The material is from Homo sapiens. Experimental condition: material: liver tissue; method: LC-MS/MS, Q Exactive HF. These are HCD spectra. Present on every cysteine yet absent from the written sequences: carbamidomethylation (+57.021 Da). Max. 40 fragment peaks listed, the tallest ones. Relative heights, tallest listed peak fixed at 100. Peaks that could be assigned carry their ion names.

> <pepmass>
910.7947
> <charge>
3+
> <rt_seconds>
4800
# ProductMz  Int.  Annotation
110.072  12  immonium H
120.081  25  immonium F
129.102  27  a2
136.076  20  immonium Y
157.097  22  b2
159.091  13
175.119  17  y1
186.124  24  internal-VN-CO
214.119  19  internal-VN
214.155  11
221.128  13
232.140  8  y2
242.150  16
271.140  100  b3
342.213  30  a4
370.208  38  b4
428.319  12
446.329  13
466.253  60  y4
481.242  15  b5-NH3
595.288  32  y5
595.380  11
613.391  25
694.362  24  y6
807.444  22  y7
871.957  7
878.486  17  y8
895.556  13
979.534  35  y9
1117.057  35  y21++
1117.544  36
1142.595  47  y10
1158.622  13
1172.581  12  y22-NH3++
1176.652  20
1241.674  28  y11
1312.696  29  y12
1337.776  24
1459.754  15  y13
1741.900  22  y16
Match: GVNVQPYSGSPANFAVYTALVEPHGR
Match confidence: very strong
Competing matches: n/a
Modifications: none
Calculated mass: 2729.3562 Da
Precursor mass error: +2.2 ppm
Protein match: Serine hydroxymethyltransferase, cytosolic (SHMT1, P34896)
Protein positions: 112-137
Order not fixed by the main ion series: G1-V2, P6-S10, P11-N13, P23-H24